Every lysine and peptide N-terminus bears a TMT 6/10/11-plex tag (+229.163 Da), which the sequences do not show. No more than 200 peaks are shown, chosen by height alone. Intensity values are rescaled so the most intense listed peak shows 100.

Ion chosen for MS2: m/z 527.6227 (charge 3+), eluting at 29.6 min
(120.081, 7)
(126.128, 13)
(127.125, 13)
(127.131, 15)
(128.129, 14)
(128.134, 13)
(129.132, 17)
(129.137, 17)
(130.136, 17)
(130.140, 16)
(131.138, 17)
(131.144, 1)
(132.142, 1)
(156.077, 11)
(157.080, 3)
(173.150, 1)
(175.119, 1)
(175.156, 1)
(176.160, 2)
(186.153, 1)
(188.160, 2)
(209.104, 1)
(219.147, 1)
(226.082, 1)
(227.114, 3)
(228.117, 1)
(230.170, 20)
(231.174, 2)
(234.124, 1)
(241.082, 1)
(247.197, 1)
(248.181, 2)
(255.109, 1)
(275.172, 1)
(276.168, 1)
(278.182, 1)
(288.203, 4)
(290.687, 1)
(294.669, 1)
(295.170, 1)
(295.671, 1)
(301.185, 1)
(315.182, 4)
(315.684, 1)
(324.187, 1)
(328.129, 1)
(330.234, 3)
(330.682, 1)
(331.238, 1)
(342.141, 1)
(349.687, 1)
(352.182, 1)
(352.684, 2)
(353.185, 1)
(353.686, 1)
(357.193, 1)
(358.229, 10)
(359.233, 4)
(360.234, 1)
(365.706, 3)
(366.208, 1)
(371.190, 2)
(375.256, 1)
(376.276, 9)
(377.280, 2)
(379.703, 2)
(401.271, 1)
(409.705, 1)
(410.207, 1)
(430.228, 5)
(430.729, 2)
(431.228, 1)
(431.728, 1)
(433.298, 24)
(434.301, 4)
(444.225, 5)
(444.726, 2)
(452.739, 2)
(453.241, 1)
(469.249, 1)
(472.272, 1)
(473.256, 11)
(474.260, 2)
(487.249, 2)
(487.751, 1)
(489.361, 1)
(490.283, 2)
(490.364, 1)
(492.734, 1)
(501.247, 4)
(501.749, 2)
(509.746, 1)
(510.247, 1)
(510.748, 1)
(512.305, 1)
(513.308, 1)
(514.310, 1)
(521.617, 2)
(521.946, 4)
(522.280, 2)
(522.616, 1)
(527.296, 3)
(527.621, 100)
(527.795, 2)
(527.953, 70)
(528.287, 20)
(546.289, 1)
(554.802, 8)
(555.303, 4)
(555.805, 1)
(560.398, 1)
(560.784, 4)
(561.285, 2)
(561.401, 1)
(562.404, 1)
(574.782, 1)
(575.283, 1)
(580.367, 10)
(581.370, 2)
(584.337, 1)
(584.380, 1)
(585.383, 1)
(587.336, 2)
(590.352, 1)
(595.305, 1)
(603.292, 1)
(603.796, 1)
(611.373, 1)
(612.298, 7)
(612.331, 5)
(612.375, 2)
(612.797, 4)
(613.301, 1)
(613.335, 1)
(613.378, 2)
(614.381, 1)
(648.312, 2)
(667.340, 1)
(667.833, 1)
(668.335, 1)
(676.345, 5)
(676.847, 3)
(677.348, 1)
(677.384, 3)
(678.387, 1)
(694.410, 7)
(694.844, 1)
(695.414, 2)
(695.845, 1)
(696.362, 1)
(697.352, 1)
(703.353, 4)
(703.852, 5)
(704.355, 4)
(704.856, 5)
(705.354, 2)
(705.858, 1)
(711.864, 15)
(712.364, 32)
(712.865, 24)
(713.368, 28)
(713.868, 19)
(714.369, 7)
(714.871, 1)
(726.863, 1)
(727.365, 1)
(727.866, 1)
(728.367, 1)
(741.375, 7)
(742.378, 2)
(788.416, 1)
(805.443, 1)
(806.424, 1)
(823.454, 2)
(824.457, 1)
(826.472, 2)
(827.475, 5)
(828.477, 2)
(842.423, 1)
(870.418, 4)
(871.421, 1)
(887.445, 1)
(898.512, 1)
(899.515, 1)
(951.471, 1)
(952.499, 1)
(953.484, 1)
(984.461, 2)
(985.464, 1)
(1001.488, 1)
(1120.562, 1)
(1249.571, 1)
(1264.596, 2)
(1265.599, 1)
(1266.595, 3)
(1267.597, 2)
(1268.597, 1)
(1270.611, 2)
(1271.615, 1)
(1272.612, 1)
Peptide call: QDREENFGK
Chance of being right: 90%
Modified residues: only the fixed ones
Elemental formula: C62[13C]8H111N17[15N]2O22
Mass error: +6.5 ppm
Neutral mass: 1579.846 Da
Fragment annotation: y1 = 376.276, y2 = 433.298, y3 = 580.367, y3²⁺ = 290.687, y4 = 694.410, y5 = 823.454, y6 = 952.499, y7²⁺ = 554.802, b1 = 358.229, b2 = 473.256, b3²⁺ = 315.182, b4²⁺ = 379.703, b5 = 887.445, b5²⁺ = 444.225, b6 = 1001.488, b6²⁺ = 501.247, b7²⁺ = 574.782, b8²⁺ = 603.292, y4-NH3 = 677.384, y5-H2O = 805.443, y5-NH3 = 806.424, y7-NH3²⁺ = 546.289, b3-NH3 = 612.331, b4-NH3 = 741.375, b4-NH3²⁺ = 371.190, b5-NH3 = 870.418, b6-NH3 = 984.461, b6-NH3²⁺ = 492.734, a1 = 330.234, parent-H2O³⁺ = 521.617, parent-NH3³⁺ = 521.946, parent³⁺ = 527.621, immonium F = 120.081, intact tag = 230.170, reporter ion = 126.128, reporter ion = 127.125, reporter ion = 127.131, reporter ion = 128.129, reporter ion = 128.134, reporter ion = 129.132, reporter ion = 129.137, reporter ion = 130.136, reporter ion = 130.140, reporter ion = 131.138, reporter ion = 131.144, reporter ion+i = 132.142, intact tag+i = 231.174, b3²⁺+i = 315.684, a1+i = 331.238, b1+i = 359.233, b1+2i = 360.234, y1+i = 377.280, y2+i = 434.301, b5²⁺+i = 444.726, b2+i = 474.260, b6²⁺+i = 501.749, parent-NH3³⁺+i = 522.280, parent-NH3³⁺+2i = 522.616, parent³⁺+i = 527.953, parent³⁺+2i = 528.287, y7²⁺+i = 555.303, y7²⁺+2i = 555.805, b7²⁺+i = 575.283, y3+i = 581.370, b8²⁺+i = 603.796, y4-NH3+i = 678.387, y4+i = 695.414, b4-NH3+i = 742.378, y5+i = 824.457, b5-NH3+i = 871.421, b6-NH3+i = 985.464

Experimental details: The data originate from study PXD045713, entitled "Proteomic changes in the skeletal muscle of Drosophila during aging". The sample analysed here came from Drosophila melanogaster. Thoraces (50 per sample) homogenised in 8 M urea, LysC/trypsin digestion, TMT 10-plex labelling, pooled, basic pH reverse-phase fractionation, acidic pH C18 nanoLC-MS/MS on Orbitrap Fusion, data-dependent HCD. Recorded for this sample: run type: fraction series; strain: w1118; material: thorax (skeletal muscle), male; mixed conditions: age 1 week and 8 weeks; fraction: 2. Peptides were produced with trypsin as the protease. MS/MS on Orbitrap Fusion, fragmentation by HCD.